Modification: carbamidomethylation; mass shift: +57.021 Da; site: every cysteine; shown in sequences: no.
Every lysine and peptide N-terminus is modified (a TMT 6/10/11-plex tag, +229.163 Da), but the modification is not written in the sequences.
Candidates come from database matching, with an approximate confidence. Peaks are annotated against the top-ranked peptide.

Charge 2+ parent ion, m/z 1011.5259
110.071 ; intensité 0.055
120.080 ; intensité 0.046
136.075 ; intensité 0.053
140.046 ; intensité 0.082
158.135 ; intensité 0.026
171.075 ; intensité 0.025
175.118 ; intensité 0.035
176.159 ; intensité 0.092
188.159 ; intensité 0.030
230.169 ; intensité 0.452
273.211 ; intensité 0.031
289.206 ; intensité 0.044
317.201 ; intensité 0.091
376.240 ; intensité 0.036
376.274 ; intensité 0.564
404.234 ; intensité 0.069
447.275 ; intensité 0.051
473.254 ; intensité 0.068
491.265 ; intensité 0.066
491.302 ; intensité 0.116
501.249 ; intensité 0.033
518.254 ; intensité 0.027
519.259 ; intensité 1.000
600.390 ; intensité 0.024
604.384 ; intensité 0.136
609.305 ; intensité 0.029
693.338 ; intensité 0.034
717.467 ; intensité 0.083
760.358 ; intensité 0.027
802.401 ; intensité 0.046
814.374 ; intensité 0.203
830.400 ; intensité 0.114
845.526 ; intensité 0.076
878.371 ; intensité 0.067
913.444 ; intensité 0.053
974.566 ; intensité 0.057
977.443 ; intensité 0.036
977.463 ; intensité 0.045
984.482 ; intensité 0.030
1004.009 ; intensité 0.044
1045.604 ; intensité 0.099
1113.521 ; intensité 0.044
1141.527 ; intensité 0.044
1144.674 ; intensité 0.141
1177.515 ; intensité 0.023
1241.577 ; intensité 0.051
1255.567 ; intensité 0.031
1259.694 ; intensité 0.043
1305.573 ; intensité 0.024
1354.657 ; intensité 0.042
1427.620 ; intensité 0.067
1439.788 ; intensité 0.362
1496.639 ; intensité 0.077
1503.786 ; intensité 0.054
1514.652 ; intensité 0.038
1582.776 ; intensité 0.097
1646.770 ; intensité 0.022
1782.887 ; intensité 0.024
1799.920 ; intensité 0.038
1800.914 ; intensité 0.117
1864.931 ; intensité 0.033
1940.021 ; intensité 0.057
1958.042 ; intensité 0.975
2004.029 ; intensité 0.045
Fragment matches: 376.27 y1, 491.30 y2, 604.38 y3, 717.47 y4, 845.53 y5, 974.57 y6, 1045.60 y7, 1144.67 y8, 1259.69 y9, 1503.79 y11, 317.20 b1, 404.23 b2, 519.26 b3, 878.37 b6, 977.44 b7, 1177.52 b9, 1305.57 b10, 1646.77 b13, 1439.79 y11-CH4SO, 501.25 b3-H2O, 814.37 b6-CH4SO, 913.44 b7-CH4SO, 984.48 b8-CH4SO, 1113.52 b9-CH4SO, 1241.58 b10-CH4SO, 1354.66 b11-CH4SO, 1582.78 b13-CH4SO, 289.21 a1, 376.24 a2, 491.27 a3, 230.17 tag ion
Putative peptide: SSDPM[+15.9949]DVAEQILDK, probability 99%
PTMs: oxidation on M5; Formula: C80[13C]8H146N18[15N]2O31S; Calculated mass: 2021.0393 Da; Precursor error: -1.0 ppm; Bond coverage: 12 of 13; From protein: VWFA domain-containing protein (NEMVEDRAFT_v1g207953, A7S7E3); Residues: 6992-7005; Observed mass: 2021.037 Da

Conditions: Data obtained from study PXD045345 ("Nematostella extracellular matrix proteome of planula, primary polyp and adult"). Sample source (organism): Nematostella vectensis. The sample: material: decellularized mesoglea (extracellular matrix). Proteins were proteolysed with trypsin. The mass spectrometer was Q Exactive.